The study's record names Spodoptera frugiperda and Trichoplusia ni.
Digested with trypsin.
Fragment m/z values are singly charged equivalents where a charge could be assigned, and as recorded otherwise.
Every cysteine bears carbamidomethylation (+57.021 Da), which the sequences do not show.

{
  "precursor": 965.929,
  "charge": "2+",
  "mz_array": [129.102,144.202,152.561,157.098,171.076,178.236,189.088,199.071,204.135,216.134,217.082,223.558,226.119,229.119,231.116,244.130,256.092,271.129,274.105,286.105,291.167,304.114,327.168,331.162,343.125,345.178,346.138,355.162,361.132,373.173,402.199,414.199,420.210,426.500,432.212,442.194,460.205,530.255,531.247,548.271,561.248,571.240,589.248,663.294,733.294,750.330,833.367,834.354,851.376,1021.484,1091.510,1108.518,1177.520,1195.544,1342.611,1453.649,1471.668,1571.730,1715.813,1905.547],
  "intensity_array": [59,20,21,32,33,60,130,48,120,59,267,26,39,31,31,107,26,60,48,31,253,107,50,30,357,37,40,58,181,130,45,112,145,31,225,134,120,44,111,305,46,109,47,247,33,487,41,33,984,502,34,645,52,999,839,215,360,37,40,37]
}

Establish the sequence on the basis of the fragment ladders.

The precursor at m/z 965.929, charge 2+, has a neutral mass of 1929.843 Da.

Take water plus a proton (19.018) as the start and read the y series from the C-terminus:
y2 204.135: +185.117 = possibly G + K (order not shown)
y3 291.167: +87.032 = S
y4 420.210: +129.043 = E
y5 548.271: +128.061 = Q
y6 663.294: +115.023 = a mass that would fit D
y7 750.330: +87.036 = S
y8 851.376: +101.046 = T
y10 1021.484: +170.108 = possibly A + V, or G + L/I (order not shown)
y11 1108.518: +87.034 = S
y12 1195.544: +87.026 = S
y13 1342.611: +147.067 = F
y14 1471.668: +129.057 = E
From the last y ion to the intact peptide (MH+): 459.18 = a gap that this step does not resolve

The b series goes from the N-terminus, and its starting value is a proton (1.007):
b2 217.082: +216.075 = possibly D + T, or E + S (order not shown)
b3 304.114: +87.032 = S
b4 361.132: +57.018 = G
b5 460.205: +99.073 = V
b6 589.248: +129.043 = E

Partial sequence: <gap 216.075>SGVEFSS<gap 170.108>TS<gap 115.023>QES<gap 185.117>.

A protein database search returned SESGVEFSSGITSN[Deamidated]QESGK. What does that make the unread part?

SE weighs 216.075, for the gap of 216.075.
GI weighs 170.106, for the gap of 170.108.
N[Deamidated] weighs 115.027, for the gap of 115.023.
GK weighs 185.116, for the gap of 185.117.
Whole peptide: calculated 1929.844 Da, measured 1929.843.

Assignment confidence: very high, 99%
Fragment assignments: {"129.102": "y1-H2O", "157.098": "internal GV", "189.088": "a2", "199.071": "b2-H2O", "204.135": "y2", "217.082": "b2", "226.119": "internal SGV-H2O", "229.119": "internal VE", "244.130": "internal SGV", "256.092": "internal ESG-H2O", "274.105": "internal ESG", "286.105": "b3-H2O", "291.167": "y3", "304.114": "b3", "343.125": "b4-H2O", "345.178": "internal SSGI", "361.132": "b4", "373.173": "internal ESGV", "402.199": "y4-H2O", "420.210": "y4", "432.212": "a5", "442.194": "b5-H2O", "460.205": "b5", "530.255": "y5-H2O", "531.247": "y5-NH3", "548.271": "y5", "571.240": "b6-H2O", "589.248": "b6", "663.294": "y6", "733.294": "y7-NH3", "750.330": "y7", "833.367": "y8-H2O", "834.354": "y8-NH3", "851.376": "y8", "1021.484": "y10", "1108.518": "y11", "1195.544": "y12", "1342.611": "y13", "1453.649": "y14-H2O", "1471.668": "y14"}